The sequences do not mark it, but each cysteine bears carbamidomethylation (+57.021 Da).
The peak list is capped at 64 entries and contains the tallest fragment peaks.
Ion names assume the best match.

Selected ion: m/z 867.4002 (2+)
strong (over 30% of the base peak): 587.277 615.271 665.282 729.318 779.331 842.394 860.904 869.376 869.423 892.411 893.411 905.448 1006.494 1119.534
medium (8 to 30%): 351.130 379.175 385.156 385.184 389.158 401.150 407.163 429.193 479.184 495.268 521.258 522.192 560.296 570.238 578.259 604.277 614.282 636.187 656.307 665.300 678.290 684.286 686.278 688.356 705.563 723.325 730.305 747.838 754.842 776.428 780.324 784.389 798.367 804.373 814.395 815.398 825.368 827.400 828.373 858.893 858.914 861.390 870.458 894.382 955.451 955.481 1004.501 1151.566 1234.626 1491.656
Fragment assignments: y8 M+1 893.411; y8 892.411; b7 842.394; y7 779.331; y10 1119.534; b5 615.271; a5 587.277; b6 729.318; b7-NH3 825.368; precursor-NH3++ 858.893; b4 429.193; y5 578.259; y13 1491.656; b8 955.481; y6 665.300; y4 479.184
What it could be:
1) IEDAWNIINSVCDGK [secure]
Modifications: only the fixed ones; Mass error: -13.4 ppm; Share of listed intensity explained: 43%; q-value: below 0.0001; Residues the ladder does not order: I1-E2, D3-A4, C12-K15

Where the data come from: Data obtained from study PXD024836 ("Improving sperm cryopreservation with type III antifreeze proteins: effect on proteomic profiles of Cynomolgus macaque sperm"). Enzyme: trypsin. The peptides were measured on timsTOF Pro.